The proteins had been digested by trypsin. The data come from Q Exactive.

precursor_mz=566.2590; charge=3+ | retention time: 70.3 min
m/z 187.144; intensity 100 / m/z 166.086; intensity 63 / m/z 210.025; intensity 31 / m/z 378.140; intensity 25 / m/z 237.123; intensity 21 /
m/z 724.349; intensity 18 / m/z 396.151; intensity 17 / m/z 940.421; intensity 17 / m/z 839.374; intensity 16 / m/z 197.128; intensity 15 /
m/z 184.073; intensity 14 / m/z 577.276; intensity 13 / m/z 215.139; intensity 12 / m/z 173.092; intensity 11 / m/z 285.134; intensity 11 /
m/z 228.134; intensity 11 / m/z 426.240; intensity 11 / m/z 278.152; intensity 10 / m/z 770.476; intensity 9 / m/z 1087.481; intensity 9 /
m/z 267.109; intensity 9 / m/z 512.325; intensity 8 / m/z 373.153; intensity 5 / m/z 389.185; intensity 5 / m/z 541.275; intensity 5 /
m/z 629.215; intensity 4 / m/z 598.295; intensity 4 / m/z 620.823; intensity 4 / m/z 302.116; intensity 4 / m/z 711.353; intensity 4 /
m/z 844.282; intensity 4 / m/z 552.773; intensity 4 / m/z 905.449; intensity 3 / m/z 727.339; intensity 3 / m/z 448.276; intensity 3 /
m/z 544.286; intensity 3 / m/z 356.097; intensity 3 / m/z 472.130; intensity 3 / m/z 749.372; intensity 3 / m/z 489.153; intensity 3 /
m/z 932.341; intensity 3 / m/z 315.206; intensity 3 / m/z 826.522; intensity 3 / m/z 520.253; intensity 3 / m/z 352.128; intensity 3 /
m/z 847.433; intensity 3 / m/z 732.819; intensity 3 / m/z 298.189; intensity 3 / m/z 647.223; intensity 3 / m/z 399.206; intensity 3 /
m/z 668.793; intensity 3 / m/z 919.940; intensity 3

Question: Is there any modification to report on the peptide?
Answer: Yes, modified as follows: deamidation on N8.

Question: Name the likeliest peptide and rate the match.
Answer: TIEEHFTN(deam)FGNQMK, 0.99

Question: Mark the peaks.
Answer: a2 187.144, b2-H2O 197.128, b2 215.139, EH internal 267.109, y2 278.152, HF internal 285.134, EEH-H2O internal 378.140, y3-NH3 389.185, EEH internal 396.151, y4 520.253, y5 577.276, y11-NH3 2+ 668.793, y6 724.349, y12-H2O 2+ 732.819, y7 839.374, y8 940.421, y9 1087.481

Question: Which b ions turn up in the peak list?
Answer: b2.

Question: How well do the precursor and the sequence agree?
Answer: theoretical_mz=566.2594; error=-0.6 ppm.

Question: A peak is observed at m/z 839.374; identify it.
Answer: The ion y7 gives the peak at m/z 839.374; it corresponds to the last 7 residues (NFGNQMK), charge 1+.